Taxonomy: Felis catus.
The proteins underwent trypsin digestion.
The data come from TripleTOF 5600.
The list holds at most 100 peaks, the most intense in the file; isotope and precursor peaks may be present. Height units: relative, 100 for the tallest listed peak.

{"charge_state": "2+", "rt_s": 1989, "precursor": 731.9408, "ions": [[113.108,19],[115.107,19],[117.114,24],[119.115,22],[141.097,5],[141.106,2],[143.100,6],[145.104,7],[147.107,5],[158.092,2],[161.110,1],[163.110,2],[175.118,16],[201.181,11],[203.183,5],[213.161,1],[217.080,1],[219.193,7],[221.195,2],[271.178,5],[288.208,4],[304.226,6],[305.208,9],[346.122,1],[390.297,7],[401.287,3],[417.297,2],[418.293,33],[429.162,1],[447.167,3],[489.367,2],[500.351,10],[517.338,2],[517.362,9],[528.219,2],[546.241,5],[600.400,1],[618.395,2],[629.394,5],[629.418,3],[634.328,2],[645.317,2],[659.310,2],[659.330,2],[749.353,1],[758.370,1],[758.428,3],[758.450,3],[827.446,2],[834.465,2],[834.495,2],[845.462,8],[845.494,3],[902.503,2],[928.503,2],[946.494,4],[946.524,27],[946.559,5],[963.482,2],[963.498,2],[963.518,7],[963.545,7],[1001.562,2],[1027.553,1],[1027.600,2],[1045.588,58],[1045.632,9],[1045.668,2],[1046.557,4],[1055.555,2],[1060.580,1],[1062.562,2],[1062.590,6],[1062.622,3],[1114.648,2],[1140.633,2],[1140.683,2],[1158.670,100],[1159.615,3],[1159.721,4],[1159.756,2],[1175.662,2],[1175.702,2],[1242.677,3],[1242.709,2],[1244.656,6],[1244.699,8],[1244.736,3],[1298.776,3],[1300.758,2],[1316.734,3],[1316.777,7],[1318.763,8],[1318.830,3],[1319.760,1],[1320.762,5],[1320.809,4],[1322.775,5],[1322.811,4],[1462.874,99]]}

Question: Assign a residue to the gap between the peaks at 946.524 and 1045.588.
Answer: Gap: 99.064 | Match: valine (V) | Residue mass: 99.068

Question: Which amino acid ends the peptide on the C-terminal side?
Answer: Residue: arginine (R).

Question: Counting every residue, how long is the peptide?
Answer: 10 residues in total.

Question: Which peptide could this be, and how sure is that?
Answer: [iTRAQ8plex]-IVTSEEVILR
Match confidence: firm

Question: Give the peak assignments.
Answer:
m/z 113.108: reporter ion
m/z 115.107: reporter ion
m/z 117.114: reporter ion
m/z 119.115: reporter ion
m/z 158.092: y1-17
m/z 175.118: y1
m/z 271.178: y2-17
m/z 288.208: y2
m/z 346.122: internal SEE
m/z 390.297: a1
m/z 401.287: y3
m/z 418.293: b1
m/z 447.167: internal TSEE
m/z 489.367: a2
m/z 500.351: y4
m/z 517.362: b2
m/z 600.400: b3-18
m/z 629.394: y5
m/z 758.450: y6
m/z 827.446: y7-18
m/z 834.495: b5
m/z 845.462: y7
m/z 928.503: y8-18
m/z 946.524: y8
m/z 963.518: b6
m/z 1045.588: y9
m/z 1062.590: b7
m/z 1175.702: b8
m/z 1462.874: parent

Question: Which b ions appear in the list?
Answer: b1, b2, b5, b6, b7 and b8.

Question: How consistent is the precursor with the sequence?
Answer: Expected m/z 731.9428; deviation -2.7 ppm.